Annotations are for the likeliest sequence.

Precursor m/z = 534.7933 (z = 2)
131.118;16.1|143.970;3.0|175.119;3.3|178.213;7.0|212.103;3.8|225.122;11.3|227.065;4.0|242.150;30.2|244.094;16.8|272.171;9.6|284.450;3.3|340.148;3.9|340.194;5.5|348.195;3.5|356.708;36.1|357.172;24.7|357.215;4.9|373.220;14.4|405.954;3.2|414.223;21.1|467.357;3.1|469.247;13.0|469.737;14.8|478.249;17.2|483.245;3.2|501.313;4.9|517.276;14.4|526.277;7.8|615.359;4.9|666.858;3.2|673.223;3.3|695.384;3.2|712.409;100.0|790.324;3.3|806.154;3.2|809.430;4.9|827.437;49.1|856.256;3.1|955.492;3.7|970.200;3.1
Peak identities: y6 712.409 | y7 827.437 | y6²⁺ 356.708 | b2 242.150 | b3 357.172 | y7²⁺ 414.223 | y8²⁺ 478.249 | internal QD 244.094 | y8-NH3²⁺ 469.737 | y3 373.220 | y8-H2O²⁺ 469.247 | b2-NH3 225.122 | y2 272.171 | prec-NH3²⁺ 526.277 | y4 501.313 | y7-H2O 809.430 | y5 615.359 | b3-NH3 340.148 | internal PN 212.103 | y8 955.492 | y6-NH3²⁺ 348.195 | y1 175.119 | y6-NH3 695.384
ID: LQDPNKTPR
Est. probability: 99%
Modified residues: none
Formula: C45H77N15O15
Calculated mass: 1067.5724 Da
Error: -0.3 ppm
Share of listed intensity explained: 82%
Bonds covered: 8 of 8
Measured neutral mass: 1067.572 Da

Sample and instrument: Conditions of this sample: run type: standard. Fragment ions were generated by HCD. Origin: chemical peptide synthesis.